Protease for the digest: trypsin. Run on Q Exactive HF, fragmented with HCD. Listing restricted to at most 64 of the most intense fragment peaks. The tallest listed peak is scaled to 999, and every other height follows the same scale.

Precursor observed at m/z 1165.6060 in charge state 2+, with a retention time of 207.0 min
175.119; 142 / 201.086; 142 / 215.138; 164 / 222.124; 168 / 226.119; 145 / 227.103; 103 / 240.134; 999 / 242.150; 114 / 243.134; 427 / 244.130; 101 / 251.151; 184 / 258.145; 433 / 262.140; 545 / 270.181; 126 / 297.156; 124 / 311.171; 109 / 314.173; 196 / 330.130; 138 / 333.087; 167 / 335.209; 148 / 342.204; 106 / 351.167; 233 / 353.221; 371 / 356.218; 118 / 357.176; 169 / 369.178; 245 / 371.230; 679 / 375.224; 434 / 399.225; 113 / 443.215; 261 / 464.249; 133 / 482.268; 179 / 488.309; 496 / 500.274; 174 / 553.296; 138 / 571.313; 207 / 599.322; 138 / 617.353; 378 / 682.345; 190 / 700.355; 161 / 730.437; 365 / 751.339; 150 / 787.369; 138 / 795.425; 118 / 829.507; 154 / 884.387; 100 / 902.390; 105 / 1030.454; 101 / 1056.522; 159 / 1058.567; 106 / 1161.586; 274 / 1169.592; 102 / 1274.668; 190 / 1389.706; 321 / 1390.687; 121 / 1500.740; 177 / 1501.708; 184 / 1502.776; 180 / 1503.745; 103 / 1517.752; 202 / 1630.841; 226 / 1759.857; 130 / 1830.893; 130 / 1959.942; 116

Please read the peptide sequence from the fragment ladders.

The precursor, m/z 1165.6060 with charge state 2+, has neutral mass 2329.197 Da.

y series from the C-terminal end, starting value H2O + H+ (19.018):
y2 262.140: +243.122 = a gap that may be D + K, or R + S (this step gives no order)
y3 375.224: +113.084 = L/I
y4 488.309: +113.085 = L/I
y5 617.353: +129.044 = E
y6 730.437: +113.084 = L/I
y7 829.507: +99.070 = V
y9 1058.567: +229.060 = a gap that may be D + N (this step gives no order)
y10 1161.586: +103.019 = C
y11 1274.668: +113.082 = L/I
y12 1389.706: +115.038 = D
y13 1517.752: +128.046 = Q
y14 1630.841: +113.089 = L/I
Subtracting the last y ion from MH+: 699.36 = an unassigned stretch

b ladder from the N-terminus, baseline proton = 1.007:
b2 258.145: +257.138 = a gap that may be E + K, or R + T (this step gives no order)
b3 371.230: +113.085 = L/I
b4 500.274: +129.044 = E
b5 571.313: +71.039 = A
b6 700.355: +129.042 = E
b ion 1056.522: +356.167 = an unassigned stretch
b ion 1169.592: +113.070 = L/I

So far the sequence reads [gap 257.138]LEAELQDLC[gap 229.060]VLELL[gap 243.122], with masses in place of the unread parts. Mass does not tell L from I, so L stands for either.

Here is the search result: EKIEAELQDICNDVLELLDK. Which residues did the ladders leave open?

257.138 Da is EK, whose residues add up to 257.138.
229.060 Da is ND, whose residues add up to 229.070.
243.122 Da is DK, whose residues add up to 243.122.
Peptide mass: 2329.172 Da (calculated).

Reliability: 99%
Ions assigned: 240.13 is b2-18, 371.23 is b3, 262.14 is y2, 488.31 is y4, 375.22 is y3, 258.15 is b2, 243.13 is int IE, 617.35 is y5, 353.22 is b3-18, 730.44 is y6, 1389.71 is y12, 1161.59 is y10, 443.22 is int IEAE, 1630.84 is y14, 571.31 is b5, 1517.75 is y13, 314.17 is int IEA, 682.35 is b6-18, 1274.67 is y11, 1501.71 is b13, 482.27 is b4-18, 1500.74 is y13-17, 500.27 is b4, 357.18 is int LQD, 333.09 is int CND, 215.14 is int IE-28, 700.36 is b6, 1056.52 is b9, 829.51 is y7, 751.34 is b13^2+, 201.09 is int EA, 330.13 is int EAE, 553.30 is b5-18, 1830.89 is y16, 1759.86 is y15, 356.22 is int LEL, 795.43 is b7-18, 1959.94 is y17, 242.15 is int LQ, 1058.57 is y9, 342.20 is int VLE, 1169.59 is b10, 244.13 is y2-18